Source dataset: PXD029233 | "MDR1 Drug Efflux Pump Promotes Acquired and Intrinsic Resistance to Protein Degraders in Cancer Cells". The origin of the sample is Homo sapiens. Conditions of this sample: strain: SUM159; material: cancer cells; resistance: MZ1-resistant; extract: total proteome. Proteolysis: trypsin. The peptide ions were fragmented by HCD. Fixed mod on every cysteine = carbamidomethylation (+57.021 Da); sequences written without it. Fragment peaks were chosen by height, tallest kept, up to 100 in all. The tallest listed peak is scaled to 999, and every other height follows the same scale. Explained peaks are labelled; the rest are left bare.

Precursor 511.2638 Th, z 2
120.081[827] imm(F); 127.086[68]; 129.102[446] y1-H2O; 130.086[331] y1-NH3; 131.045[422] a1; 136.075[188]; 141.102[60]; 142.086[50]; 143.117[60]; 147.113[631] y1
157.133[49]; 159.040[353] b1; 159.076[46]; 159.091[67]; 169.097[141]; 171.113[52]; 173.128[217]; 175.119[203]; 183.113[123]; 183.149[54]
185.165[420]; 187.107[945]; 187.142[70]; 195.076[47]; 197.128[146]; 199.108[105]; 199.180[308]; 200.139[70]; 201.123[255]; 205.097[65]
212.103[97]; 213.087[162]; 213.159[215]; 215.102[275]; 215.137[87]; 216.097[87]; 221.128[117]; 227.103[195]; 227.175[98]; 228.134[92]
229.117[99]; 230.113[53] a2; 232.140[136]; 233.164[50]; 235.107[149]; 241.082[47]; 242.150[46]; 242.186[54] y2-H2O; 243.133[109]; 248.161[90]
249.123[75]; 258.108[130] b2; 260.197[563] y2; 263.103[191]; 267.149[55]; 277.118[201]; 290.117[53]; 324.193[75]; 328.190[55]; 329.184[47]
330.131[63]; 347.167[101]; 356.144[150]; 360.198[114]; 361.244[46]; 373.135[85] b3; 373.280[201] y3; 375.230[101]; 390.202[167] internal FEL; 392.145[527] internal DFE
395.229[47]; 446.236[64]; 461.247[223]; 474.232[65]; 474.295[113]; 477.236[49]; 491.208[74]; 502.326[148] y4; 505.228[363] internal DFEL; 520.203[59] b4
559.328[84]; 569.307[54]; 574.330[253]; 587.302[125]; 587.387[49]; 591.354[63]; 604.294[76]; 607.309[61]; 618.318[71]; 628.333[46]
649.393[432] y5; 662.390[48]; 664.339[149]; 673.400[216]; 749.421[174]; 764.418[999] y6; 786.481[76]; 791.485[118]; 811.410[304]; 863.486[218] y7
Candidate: [Carbamyl]-DVDFELIK (fairly high, 90%)
Elemental formula: C46H72N10O16
Monoisotopic mass: 1020.5128 Da
Precursor mass error: +0.3 ppm
Explained intensity: 41%
Cleavages seen: 7 of 7
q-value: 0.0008
Protein match: T-complex protein 1 subunit epsilon (CCT5, P48643)
Organism: Homo sapiens
Measured neutral mass: 1020.513 Da